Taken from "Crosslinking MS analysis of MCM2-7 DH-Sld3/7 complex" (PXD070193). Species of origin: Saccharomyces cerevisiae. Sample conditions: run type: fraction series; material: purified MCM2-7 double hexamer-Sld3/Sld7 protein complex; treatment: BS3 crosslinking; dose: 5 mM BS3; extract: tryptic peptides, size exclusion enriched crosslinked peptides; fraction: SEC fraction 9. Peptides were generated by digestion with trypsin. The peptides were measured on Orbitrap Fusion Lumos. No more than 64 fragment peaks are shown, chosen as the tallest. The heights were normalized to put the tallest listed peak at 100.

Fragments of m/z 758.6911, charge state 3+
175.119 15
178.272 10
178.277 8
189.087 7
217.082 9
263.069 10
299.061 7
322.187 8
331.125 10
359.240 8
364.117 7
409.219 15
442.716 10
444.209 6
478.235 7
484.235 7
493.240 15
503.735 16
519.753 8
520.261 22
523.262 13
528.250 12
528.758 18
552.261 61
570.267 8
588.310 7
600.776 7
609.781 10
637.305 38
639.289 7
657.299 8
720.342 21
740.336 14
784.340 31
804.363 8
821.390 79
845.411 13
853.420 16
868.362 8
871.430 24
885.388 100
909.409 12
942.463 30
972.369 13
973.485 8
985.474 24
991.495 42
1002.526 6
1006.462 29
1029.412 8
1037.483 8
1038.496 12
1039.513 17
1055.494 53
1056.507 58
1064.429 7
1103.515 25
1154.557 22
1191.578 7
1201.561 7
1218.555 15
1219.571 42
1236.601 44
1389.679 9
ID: TPFSHSTINAYK(+42.01)TM(+15.99)NNSFR, probability 0.90
Mods: acetylation on K12 and oxidation on M14; Formula: C99H148N28O32S; Calculated mass: 2273.0535 Da; Cleavages seen: 13 of 18; Residues the ladder does not order: T1-H5, T7-I8
Assigned peaks:
175.119  y1
322.187  y2
409.219  y3
523.262  y4
637.305  y5
784.340  y6
885.388  y7
1055.494  y8
528.250  y8^2
1218.555  y9
609.781  y9^2
570.267  b5
657.299  b6
871.430  b8
985.474  b9
493.240  b9^2
1056.507  b10
528.758  b10^2
1219.571  b11
1389.679  b12
720.342  y6-CH4SO
821.390  y7-CH4SO
868.362  y7-NH3
991.495  y8-CH4SO
1037.483  y8-H2O
1154.557  y9-CH4SO
600.776  y9-H2O^2
552.261  b5-H2O
639.289  b6-H2O
740.336  b7-H2O
853.420  b8-H2O
484.235  b9-H2O^2
519.753  b10-H2O^2
1201.561  b11-H2O
1191.578  a11
189.087  internal-ST